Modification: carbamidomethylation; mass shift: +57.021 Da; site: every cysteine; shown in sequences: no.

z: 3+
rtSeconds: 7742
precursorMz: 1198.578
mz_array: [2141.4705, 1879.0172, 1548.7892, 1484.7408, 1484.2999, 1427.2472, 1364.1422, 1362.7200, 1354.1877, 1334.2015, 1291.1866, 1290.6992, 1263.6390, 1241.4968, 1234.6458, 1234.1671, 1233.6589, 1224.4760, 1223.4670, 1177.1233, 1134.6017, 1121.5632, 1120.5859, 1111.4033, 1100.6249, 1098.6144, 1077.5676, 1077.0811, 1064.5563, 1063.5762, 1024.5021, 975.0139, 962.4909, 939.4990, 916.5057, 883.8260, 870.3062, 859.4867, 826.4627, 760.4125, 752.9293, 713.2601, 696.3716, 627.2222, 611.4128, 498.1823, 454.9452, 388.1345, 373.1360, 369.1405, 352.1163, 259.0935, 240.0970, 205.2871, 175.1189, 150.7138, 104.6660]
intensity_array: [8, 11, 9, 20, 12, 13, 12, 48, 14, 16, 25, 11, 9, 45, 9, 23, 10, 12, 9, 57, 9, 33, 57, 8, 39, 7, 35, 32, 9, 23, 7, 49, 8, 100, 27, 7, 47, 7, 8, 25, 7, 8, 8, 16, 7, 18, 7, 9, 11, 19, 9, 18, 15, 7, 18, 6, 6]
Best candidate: (pyro)-QQEEENEGSNILSGFAPEFLKEAFGVNMQIVR 0.99
Mods: cyclisation to pyroglutamate on the N-terminus; Backbone bonds with an ion: 24 of 31; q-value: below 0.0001; Measured neutral mass: 3592.712 Da; Residues the ladder does not order: Q1-Q2, G14-F15, P17-E18, N27-V31
Peak labels:
ion	m/z
y16++	939.4990
y20++	1120.5859
y21++	1177.1233
y17++	975.0139
y25++	1362.7200
b7	870.3062
b11	1241.4968
y19++	1077.0811
y8	916.5057
y6	760.4125
y9	1063.5762
y22++ iso1	1234.1671
b3	369.1405
internal-EE	259.0935
b4	498.1823
y1	175.1189
y24++	1334.2015
b5	627.2222
b2	240.0970
y25-NH3++	1354.1877
y26++	1427.2472
b11-NH3	1224.4760
y23++	1290.6992
internal-EEN	373.1360
y22++	1233.6589
internal-EEE	388.1345
y10	1134.6017
y28++	1548.7892
b11-H2O	1223.4670
y11	1263.6390
b3-NH3	352.1163
y14++	826.4627
y12++	696.3716
y7	859.4867
y13++	752.9293

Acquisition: Bead-beating lysis in 5% SDS, S-Trap digestion with trypsin, 1 µg peptides on 75 cm PepMap C18 nanoLC, 140 min gradient, Orbitrap Exploris 480 DDA top-15. The sample: material: tempeh; extract: SDS lysate, S-Trap tryptic peptides. Digest: trypsin. Mass spectrometer Orbitrap Exploris 480, fragmentation HCD.